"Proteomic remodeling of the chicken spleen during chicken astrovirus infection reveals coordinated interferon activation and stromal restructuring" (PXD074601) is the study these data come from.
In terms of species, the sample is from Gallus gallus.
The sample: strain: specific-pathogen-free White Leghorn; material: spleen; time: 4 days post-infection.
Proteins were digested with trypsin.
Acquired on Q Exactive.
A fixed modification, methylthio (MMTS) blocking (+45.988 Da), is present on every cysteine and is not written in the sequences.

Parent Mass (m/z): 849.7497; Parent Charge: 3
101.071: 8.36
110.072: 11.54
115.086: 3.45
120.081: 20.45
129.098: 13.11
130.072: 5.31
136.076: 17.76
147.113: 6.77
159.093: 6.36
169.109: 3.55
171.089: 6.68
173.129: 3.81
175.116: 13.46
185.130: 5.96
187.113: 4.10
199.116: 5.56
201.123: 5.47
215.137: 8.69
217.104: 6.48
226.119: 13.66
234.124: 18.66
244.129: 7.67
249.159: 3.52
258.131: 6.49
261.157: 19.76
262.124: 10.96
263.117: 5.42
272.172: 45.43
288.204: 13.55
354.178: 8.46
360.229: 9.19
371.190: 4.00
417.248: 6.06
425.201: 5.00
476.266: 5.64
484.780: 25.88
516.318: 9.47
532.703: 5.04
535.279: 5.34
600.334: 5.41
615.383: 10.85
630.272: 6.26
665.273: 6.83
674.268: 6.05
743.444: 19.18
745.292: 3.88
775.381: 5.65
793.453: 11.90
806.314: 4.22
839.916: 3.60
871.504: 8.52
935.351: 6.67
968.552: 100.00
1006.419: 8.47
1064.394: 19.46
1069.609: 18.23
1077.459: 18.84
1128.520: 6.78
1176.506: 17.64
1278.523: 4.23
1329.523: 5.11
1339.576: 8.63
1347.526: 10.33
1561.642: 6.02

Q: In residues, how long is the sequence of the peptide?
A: Length: 21 residues.

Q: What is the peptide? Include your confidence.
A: NFYDEHEEITSLTPQQVVELR
Probability correct: 99%

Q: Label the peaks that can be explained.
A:
m/z 968.552: y8
m/z 484.780: y8²⁺
m/z 120.081: F immonium
m/z 1064.394: b8
m/z 743.444: y6
m/z 234.124: a2
m/z 1069.609: y9
m/z 136.076: Y immonium
m/z 226.119: internal PQ
m/z 288.204: y2
m/z 175.116: y1
m/z 110.072: H immonium
m/z 615.383: y5
m/z 516.318: y4
m/z 871.504: y7
m/z 354.178: internal PQQ
m/z 101.071: Q immonium
m/z 935.351: b7
m/z 417.248: y3
m/z 674.268: b11-H2O²⁺
m/z 476.266: y8-NH3²⁺
m/z 201.123: internal SL
m/z 532.703: b8²⁺
m/z 1278.523: b10
m/z 806.314: b6
m/z 173.129: internal SL-CO

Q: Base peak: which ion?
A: The ion at m/z 968.552 is y8, corresponding to the last 8 residues (PQQVVELR), charge 1+.

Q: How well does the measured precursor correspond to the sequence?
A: Error in ppm: -0.6 (calculated m/z 849.7502).

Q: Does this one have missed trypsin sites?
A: Missed cleavages: none.